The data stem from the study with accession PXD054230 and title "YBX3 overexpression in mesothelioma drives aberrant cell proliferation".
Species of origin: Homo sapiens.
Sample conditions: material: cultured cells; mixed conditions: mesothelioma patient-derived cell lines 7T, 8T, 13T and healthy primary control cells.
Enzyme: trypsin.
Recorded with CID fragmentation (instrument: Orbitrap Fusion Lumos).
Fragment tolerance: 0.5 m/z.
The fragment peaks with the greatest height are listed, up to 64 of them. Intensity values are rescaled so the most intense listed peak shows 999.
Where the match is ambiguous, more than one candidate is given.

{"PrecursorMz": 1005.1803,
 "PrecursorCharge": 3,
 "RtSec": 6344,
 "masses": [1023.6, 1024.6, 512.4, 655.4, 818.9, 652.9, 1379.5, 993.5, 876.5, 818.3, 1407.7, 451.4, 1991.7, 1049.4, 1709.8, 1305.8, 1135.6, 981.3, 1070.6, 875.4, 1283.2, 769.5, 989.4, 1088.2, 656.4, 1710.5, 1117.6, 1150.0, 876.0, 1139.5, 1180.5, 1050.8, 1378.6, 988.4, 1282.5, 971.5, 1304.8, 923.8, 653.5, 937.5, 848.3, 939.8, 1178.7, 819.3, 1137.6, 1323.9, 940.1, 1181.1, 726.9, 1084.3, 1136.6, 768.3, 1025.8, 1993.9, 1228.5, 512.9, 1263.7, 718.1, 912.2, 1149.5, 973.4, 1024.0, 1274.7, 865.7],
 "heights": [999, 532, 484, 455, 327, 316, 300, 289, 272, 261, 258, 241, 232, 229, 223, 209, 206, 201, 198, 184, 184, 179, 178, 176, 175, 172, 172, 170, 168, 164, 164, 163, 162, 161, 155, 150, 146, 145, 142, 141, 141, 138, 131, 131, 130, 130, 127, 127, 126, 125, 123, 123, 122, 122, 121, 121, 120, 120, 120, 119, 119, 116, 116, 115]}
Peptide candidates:
#1 NEC(cam)LEAGTLFQDPSFPAIPSALGFK(tmtpro) | almost certain, 99%
Modified residues: carbamidomethylation on C3 and a TMTpro tag on K25
Molecular formula: C131[13C]7H210N30[15N]2O41S
Precursor mass error: -1.2 ppm
Matched intensity: 45%
Bond coverage: 12 of 24
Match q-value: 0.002
From protein: Calpain-2 catalytic subunit (CAPN2, P17655)
Species: Homo sapiens
Explained peaks: 451.4 -> y1; 512.4 -> y7²⁺; 652.9 -> y10²⁺; 655.4 -> y3; 656.4 -> y3 iso1; 818.9 -> y13²⁺; 875.4 -> b8; 876.5 -> y14²⁺; 940.1 -> y15²⁺; 971.5 -> b9-NH3; 988.4 -> b9; 1023.6 -> y7; 1088.2 -> b20²⁺; 1117.6 -> b10-H2O; 1135.6 -> b10; 1149.5 -> y19²⁺; 1180.5 -> b22²⁺; 1263.7 -> b11; 1282.5 -> b24²⁺; 1304.8 -> y10; 1305.8 -> y22²⁺; 1378.6 -> b12; 1709.8 -> b15